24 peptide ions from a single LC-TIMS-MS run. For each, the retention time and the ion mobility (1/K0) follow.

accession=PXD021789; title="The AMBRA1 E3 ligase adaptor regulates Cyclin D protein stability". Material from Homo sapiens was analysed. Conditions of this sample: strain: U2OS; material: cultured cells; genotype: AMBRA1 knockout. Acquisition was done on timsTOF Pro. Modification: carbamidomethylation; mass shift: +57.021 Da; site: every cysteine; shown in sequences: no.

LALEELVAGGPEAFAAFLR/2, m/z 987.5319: 41.3 min, 1/K0 1.184
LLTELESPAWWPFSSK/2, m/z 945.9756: 34.7 min, 1/K0 1.145
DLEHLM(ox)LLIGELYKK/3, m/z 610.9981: 32.3 min, 1/K0 0.902
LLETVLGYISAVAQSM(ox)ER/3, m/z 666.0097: 37.9 min, 1/K0 0.966
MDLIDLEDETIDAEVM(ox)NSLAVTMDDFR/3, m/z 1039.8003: 42.8 min, 1/K0 1.070
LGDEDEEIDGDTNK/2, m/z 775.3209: 8.6 min, 1/K0 1.011
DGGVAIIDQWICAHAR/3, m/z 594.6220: 29.7 min, 1/K0 0.863
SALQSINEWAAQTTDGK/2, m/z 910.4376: 22.3 min, 1/K0 1.105
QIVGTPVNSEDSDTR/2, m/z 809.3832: 10.5 min, 1/K0 1.028
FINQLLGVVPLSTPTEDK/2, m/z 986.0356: 30.8 min, 1/K0 1.182
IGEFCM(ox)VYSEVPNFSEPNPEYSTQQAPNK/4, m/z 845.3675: 16.6 min, 1/K0 1.041
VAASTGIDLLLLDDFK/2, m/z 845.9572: 34.4 min, 1/K0 1.114
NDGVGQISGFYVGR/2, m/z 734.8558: 20.2 min, 1/K0 0.968
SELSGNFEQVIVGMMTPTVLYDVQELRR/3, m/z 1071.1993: 41.3 min, 1/K0 1.091
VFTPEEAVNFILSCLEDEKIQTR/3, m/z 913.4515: 39.9 min, 1/K0 1.155
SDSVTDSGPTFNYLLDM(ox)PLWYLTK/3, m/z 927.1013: 38.2 min, 1/K0 1.011
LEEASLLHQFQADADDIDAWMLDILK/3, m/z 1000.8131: 46.1 min, 1/K0 1.035
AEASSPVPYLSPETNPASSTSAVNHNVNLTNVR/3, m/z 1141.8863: 22.5 min, 1/K0 1.110
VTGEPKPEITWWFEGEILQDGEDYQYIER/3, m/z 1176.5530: 34.6 min, 1/K0 1.100
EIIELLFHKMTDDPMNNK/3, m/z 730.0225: 27.5 min, 1/K0 0.946
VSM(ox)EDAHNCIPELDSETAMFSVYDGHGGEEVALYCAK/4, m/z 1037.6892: 27.2 min, 1/K0 1.182
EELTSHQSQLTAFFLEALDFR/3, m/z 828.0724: 38.4 min, 1/K0 1.069
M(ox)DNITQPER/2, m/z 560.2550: 4.7 min, 1/K0 0.854
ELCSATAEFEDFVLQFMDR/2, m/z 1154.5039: 44.0 min, 1/K0 1.258